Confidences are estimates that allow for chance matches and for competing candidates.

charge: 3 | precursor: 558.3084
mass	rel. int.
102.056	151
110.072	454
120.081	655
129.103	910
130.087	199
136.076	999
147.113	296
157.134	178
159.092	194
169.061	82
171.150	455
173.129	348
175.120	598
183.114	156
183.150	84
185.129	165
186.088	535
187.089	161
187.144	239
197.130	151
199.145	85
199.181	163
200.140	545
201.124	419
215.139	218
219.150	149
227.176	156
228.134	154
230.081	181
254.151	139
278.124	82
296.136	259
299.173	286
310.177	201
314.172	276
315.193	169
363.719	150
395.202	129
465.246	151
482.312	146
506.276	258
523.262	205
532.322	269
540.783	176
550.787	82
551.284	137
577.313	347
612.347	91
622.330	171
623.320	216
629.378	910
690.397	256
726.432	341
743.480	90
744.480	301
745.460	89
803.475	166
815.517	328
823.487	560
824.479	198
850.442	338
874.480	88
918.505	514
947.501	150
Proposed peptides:
#1 NLSAHVLDPPPPLRF (confidence 99%)
Formula: C78H121N21O20
Calculated monoisotopic mass: 1671.9097 Da
Precursor mass error: -3.8 ppm
Explained intensity: 33%
Backbone bonds with an ion: 7 of 14
Measured neutral mass: 1671.903 Da
Order taken from the database: N1-L2, S3-H5, L7-D8, P12-F15
Fragment matches: {"y5": 629.378, "immonium F": 120.081, "y7": 823.487, "a2": 200.140, "immonium H": 110.072, "y6": 726.432, "b8": 850.442, "y4": 532.322, "int(SAH)": 296.136, "b5": 523.262, "b6": 622.330, "y5(2+)": 315.193, "b2": 228.134, "b9-H2O(2+)": 465.246, "y6(2+)": 363.719, "b9": 947.501, "int(SAHV)": 395.202, "y5-NH3": 612.347, "int(SAH-H2O)": 278.124}

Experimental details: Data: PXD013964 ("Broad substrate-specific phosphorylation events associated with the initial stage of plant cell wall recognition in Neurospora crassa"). Organism of origin: Neurospora crassa. Sample details: strain: FGSC 2489; genotype: wild type; medium: Vogel's salts, pre-grown on 2% sucrose; treatment: D-xylose; dose: 2 mM; time: 2 minute. Protease for the digest: trypsin. The instrument was Q Exactive.